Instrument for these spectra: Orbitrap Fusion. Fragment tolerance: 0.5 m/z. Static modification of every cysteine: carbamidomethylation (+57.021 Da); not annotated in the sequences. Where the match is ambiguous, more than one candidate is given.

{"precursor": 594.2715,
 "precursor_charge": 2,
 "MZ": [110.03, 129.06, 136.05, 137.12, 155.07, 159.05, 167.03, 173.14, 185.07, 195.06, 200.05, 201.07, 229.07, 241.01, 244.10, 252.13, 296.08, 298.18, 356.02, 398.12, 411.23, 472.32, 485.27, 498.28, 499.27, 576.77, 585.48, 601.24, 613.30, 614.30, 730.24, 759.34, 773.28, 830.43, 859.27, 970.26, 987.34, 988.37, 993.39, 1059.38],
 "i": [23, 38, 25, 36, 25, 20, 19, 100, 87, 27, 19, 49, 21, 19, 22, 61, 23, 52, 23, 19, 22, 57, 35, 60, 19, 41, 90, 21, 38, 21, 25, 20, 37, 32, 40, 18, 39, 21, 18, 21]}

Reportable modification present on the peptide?
Yes, it bears a heavy SILAC label on R10.

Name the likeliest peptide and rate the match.
QGDNCDSIIR[Label:13C(6)15N(4)]
Certainty: 99%

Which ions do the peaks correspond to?
y1 (185.07) | y2 (298.18) | y3 (411.23) | y4 (498.28) | y5 (613.30) | y6 (773.28) | y9 (1059.38) | y1-H2O (167.03) | b4-NH3 (398.12) | parent-H2O²⁺ (585.48) | y4+i (499.27)

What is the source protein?
Leucine--tRNA ligase, cytoplasmic (LARS1, Q9P2J5), residues 1089 to 1098.

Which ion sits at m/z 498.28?
The identity of the m/z 498.28 peak is y4: the last 4 residues (SIIR), charge 1+.